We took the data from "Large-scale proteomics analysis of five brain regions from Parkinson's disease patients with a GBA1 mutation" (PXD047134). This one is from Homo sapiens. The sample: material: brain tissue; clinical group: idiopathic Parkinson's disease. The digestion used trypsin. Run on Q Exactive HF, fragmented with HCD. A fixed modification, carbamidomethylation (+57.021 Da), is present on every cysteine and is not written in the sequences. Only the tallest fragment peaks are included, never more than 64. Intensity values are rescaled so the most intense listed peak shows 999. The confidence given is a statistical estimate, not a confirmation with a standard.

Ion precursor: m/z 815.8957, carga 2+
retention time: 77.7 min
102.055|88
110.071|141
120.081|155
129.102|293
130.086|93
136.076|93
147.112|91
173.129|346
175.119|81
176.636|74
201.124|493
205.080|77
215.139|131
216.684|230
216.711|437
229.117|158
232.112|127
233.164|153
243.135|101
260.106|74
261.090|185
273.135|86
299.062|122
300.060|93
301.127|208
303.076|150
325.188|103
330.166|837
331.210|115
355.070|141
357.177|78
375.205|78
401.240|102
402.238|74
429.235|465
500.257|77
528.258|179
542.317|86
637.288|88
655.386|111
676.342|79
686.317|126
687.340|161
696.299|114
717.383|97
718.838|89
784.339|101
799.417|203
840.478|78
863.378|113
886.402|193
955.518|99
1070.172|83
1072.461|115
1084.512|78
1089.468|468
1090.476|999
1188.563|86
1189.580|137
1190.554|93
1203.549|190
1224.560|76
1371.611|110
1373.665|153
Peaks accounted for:
y2	205.080
y8	863.378
y10	1089.468
b2	201.124
b3	330.166
b4	429.235
b5	542.317
a2	173.129
a4	401.240
immonium E	102.055
Possible peptides:
  SLEVIPEKANDETGE	fairly high
Mods: none
Molecular formula: C68H111N17O29
Calculated monoisotopic mass: 1629.7734 Da
Species: Homo sapiens
Observed mass: 1629.777 Da
Order not shown by the fragments: S1-L2, P6-E7, K8-T13, G14-E15